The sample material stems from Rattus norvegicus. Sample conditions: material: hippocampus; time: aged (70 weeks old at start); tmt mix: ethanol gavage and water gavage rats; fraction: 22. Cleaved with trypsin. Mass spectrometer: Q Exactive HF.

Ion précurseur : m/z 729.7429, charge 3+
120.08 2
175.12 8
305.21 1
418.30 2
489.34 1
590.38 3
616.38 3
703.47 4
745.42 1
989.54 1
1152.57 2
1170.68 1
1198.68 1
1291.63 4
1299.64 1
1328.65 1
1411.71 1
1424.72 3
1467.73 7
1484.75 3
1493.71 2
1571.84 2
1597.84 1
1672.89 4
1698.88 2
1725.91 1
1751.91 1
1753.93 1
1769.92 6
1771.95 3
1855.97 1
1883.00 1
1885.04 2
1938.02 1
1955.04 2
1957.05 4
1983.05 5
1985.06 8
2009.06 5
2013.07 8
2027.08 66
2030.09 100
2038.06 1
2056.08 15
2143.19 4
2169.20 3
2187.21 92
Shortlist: not identified
Measured neutral mass: 2186.207 Da